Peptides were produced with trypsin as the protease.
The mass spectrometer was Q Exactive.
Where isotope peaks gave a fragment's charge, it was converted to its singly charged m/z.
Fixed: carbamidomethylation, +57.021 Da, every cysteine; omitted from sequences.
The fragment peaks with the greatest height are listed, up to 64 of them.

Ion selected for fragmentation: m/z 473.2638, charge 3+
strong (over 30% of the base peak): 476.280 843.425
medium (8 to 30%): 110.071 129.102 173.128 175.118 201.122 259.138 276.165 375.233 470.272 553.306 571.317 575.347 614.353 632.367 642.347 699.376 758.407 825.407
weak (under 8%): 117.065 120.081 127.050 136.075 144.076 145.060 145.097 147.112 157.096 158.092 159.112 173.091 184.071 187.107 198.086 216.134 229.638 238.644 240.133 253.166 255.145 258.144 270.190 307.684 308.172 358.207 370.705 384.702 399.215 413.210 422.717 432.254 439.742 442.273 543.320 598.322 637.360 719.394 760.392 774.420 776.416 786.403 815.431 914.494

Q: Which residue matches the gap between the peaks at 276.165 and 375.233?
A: The distance between the peaks is 99.068, which fits the residue mass of valine (V), 99.068.

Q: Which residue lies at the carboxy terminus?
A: Arginine, R.

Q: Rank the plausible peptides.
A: LRAETAGSGVTVTR 0.99

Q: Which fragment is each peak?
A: 117.065: int. GS-28, 127.050: int. GS-18, 129.102: int. GV-28, 145.060: int. GS, 145.097: int. TA-28, 157.096: int. GV, 158.092: y(1)-17, 173.091: int. TA, 173.128: int. VT-28, 175.118: y(1), 201.122: int. VT, 229.638: y(4)-18^2, 238.644: y(4)^2, 240.133: int. GVT-18, 253.166: b(2)-17, 258.144: int. GVT, 259.138: y(2)-17, 270.190: b(2), 276.165: y(2), 307.684: y(6)-18^2, 308.172: y(6)-17^2, 358.207: y(3)-17, 375.233: y(3), 384.702: b(8)-18^2, 413.210: b(9)-18^2, 442.273: a(4), 470.272: b(4), 476.280: y(4), 543.320: a(5), 553.306: b(5)-18, 571.317: b(5), 575.347: y(5), 614.353: y(6)-18, 632.367: y(6), 642.347: b(6), 699.376: b(7), 719.394: y(7), 758.407: y(8)-18, 776.416: y(8), 786.403: b(8), 815.431: a(9), 825.407: b(9)-18, 843.425: b(9)